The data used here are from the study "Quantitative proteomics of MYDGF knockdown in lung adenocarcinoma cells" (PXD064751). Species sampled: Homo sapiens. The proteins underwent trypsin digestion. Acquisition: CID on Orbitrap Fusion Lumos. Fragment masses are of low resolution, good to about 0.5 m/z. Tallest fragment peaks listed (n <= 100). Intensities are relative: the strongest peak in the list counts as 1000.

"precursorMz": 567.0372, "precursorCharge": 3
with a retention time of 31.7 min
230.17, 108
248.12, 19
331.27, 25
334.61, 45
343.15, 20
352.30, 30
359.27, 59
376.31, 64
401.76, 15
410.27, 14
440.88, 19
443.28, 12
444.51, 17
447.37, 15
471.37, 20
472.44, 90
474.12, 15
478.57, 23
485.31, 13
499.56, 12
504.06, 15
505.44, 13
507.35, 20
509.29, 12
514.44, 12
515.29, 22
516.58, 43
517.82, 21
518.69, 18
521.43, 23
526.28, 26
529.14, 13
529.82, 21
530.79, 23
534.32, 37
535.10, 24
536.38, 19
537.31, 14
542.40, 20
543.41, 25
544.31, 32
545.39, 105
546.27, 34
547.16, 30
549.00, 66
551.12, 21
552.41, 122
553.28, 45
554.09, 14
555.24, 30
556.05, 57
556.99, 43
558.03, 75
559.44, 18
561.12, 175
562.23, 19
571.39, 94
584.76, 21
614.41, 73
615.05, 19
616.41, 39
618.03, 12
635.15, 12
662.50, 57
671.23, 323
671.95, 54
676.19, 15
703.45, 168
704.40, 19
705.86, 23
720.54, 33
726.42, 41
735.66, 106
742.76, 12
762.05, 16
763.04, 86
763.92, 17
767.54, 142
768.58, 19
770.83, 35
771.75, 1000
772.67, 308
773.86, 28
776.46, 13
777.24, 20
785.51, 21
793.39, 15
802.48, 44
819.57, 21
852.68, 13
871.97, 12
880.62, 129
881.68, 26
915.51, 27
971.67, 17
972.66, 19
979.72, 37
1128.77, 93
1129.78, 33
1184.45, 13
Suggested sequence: [TMT6plex]-EIVPVLVSTRK[TMT6plex]
Confidence in the match: 99%
Other possibilities: n/a
Molecular formula: C72[13C]8H141N17[15N]2O20
Error: +5.2 ppm
Bond coverage: 8 of 10
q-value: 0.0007
Species: Homo sapiens
Observed mass: 1698.090 Da
Explained peaks:
- a1, 331.27
- y1, 376.31
- b2, 472.44
- y7^2+, 516.58
- a3, 543.41
- prec-H2O^3+, 561.12
- b3, 571.39
- y9^2+, 614.41
- y3-NH3, 616.41
- y10^2+, 671.23
- y4-NH3, 703.45
- y4-NH3 13C, 704.40
- y4, 720.54
- b5, 767.54
- b5 13C, 768.58
- y5, 819.57
- b6, 880.62
- b6 13C, 881.68
- b7, 979.72
- y8, 1128.77
- y8 13C, 1129.78